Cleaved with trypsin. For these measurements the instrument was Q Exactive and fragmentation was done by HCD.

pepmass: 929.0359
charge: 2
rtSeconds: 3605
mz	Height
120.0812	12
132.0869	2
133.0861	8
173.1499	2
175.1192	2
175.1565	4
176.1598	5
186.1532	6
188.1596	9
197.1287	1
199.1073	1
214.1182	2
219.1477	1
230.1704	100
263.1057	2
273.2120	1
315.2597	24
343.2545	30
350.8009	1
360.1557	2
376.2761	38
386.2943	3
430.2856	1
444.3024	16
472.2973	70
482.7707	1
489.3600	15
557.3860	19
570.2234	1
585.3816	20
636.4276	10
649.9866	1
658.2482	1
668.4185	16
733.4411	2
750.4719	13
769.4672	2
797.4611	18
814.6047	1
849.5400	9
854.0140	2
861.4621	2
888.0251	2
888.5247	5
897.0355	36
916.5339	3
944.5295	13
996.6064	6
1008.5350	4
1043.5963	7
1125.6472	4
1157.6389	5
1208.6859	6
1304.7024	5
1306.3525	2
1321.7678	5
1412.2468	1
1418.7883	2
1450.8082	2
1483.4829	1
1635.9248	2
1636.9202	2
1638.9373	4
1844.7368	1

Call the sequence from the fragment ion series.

Precursor at m/z 929.0359 and 2+, hence neutral mass 1856.057 Da.

y series, read from the C-terminus, starting from water plus a proton (19.018):
y1 376.2761: +357.2583 = K(+229.16)
y2 489.3600: +113.0839 = L/I
y3 636.4276: +147.0676 = F
y4 750.4719: +114.0443 = N
y5 849.5400: +99.0681 = V
y6 996.6064: +147.0664 = F
y7 1125.6472: +129.0408 = E
Difference between MH+ and the last y ion: 731.42 = an unresolved gap

b series, read from the N-terminus, starting from a proton (1.007):
b1 343.2545: +342.2472 = L/I with the terminal +229.16
b2 472.2973: +129.0428 = E
b3 585.3816: +113.0843 = L/I
b5 861.4621: +276.0805 = possibly E + M(+15.99) (order not shown)
b6 1008.5350: +147.0729 = F

b 585.3816 plus y 1125.6472 differs from the neutral mass plus two protons by 147.04 = M(+15.99)

Peptide match (tmt)-LEIM(ox)EFVNFLK(tmt); calc. mass 1856.052 Da. The steps do not tell L from I, so the letters chosen there are not shown by the ladders.

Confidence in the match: 99%
Peak annotations: Imm-F 120.08 | VN internal 214.12 | whole tag 230.17 | a1 315.26 | b1 343.25 | y1 376.28 | a2 444.30 | b2 472.30 | y2 489.36 | a3 557.39 | b3 585.38 | y3 636.43 | b4-CH4SO 668.42 | y4-NH3 733.44 | y4 750.47 | b5-CH4SO 797.46 | y5 849.54 | b5 861.46 | p-CH4SO++ 897.04 | b6-CH4SO 944.53 | y6 996.61 | b6 1008.54 | b7-CH4SO 1043.60 | y7 1125.65 | b8-CH4SO 1157.64 | y8-CH4SO 1208.69 | b9-CH4SO 1304.70 | y9-CH4SO 1321.77 | y10-CH4SO 1450.81